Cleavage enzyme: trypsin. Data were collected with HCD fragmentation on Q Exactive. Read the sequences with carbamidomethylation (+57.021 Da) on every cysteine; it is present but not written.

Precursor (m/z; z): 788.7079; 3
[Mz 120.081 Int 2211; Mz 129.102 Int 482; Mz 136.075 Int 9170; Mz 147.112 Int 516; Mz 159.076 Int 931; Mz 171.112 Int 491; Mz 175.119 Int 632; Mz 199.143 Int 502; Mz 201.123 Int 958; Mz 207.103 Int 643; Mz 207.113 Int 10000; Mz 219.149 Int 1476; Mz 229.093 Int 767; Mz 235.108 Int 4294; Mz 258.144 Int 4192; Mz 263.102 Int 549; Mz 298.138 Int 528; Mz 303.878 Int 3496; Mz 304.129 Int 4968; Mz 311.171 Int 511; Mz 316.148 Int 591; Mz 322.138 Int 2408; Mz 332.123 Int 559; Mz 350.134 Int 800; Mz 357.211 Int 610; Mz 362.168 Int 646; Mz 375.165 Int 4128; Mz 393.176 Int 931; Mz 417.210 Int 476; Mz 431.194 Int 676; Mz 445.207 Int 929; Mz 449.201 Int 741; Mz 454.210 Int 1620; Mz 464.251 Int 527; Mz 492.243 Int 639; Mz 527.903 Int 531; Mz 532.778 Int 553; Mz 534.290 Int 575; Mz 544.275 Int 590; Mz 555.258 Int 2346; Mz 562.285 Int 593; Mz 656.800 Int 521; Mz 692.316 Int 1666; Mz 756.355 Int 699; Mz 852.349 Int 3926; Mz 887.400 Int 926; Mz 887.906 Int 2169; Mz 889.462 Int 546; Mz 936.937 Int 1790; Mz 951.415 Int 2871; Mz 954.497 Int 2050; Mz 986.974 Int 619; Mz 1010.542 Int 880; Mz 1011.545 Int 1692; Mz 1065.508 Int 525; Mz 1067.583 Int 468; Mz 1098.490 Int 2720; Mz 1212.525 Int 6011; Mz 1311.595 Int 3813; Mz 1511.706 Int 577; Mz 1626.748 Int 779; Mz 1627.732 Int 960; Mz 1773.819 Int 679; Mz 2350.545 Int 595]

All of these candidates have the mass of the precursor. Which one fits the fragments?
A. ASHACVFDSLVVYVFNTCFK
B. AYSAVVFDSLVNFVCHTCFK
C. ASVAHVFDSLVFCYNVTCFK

Option B: AYSAVVFDSLVNFVCHTCFK. In terms of matched b and y ions, the counts are 4 for A, 20 for B and 5 for C.

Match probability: 99%
Fragment ions: {"a2": 207.11, "imm Y": 136.08, "y9": 1212.53, "b3-H2O": 304.13, "b2": 235.11, "SAV internal": 258.14, "b4-H2O": 375.17, "y6": 852.35, "y10": 1311.60, "y7": 951.42, "y8": 1098.49, "b3": 322.14, "y4": 555.26, "imm F": 120.08, "y15++": 936.94, "y5": 692.32, "y3": 454.21, "SL internal": 201.12, "b4": 393.18, "SA internal": 159.08, "y14++": 887.40, "FDS internal": 350.13, "y13": 1626.75, "VFDS internal": 449.20, "y12++": 756.36, "y14": 1773.82, "VFD internal": 362.17, "b5": 492.24, "SAVV internal": 357.21, "DSL internal": 316.15, "y12": 1511.71, "FDS-H2O internal": 332.12, "FD internal": 263.10, "DSL-H2O internal": 298.14, "a5": 464.25, "y18++": 1065.51, "y1": 147.11, "VV internal": 199.14, "AV internal": 171.11, "y1-H2O": 129.10}